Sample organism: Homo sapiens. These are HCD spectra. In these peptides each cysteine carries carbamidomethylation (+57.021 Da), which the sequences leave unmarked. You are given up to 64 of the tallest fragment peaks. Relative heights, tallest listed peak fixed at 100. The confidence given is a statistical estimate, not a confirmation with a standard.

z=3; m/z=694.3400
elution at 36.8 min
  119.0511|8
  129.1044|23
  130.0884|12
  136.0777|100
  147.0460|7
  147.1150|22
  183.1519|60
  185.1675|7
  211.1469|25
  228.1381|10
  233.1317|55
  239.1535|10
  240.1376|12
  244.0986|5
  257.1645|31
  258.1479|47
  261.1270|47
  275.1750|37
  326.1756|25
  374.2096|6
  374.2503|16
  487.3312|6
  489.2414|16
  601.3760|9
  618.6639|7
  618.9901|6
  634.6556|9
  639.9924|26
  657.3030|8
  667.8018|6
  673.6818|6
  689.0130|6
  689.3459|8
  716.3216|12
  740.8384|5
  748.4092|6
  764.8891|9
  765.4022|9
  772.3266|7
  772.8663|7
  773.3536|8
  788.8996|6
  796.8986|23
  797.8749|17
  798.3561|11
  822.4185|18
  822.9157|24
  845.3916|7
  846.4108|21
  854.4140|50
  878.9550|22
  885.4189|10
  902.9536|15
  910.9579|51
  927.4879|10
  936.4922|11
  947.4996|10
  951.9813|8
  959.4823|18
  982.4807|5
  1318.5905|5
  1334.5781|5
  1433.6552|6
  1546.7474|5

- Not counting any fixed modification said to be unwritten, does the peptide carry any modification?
  The answer is yes: oxidation on M14.

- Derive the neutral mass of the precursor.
  Multiplying (m/z − 1.00728) by 3 gives a neutral mass of 2079.998 Da.

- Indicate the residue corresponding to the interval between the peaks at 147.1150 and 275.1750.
  The spacing comes out at 128.0600. That corresponds to glutamine (Q), residue mass 128.0586.

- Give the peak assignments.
  129.1044: y1-H2O | 130.0884: y1-NH3 | 136.0777: imm(Y) | 147.1150: y1 | 183.1519: int. PL-CO | 211.1469: int. PL | 228.1381: int. NL | 233.1317: a2 | 244.0986: int. DGA | 257.1645: y2-H2O | 258.1479: y2-NH3 | 261.1270: b2 | 275.1750: y2 | 326.1756: int. PLD | 374.2096: b3 | 487.3312: y4 | 489.2414: b4 | 601.3760: y5 | 639.9924: y18+++ | 740.8384: b14++ | 748.4092: y6 | 796.8986: y15++ | 822.4185: y16-CH4SO++ | 822.9157: y16-CH4SO++ isotope | 845.3916: b16-H2O++ | 854.4140: y16++ | 878.9550: y17-CH4SO++ | 910.9579: y17++ | 927.4879: y18-CH4SO++ | 936.4922: y8 | 959.4823: y18++

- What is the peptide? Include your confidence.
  {"YPLDGAARGEDTSM(ox)NLVQK": "very strong"}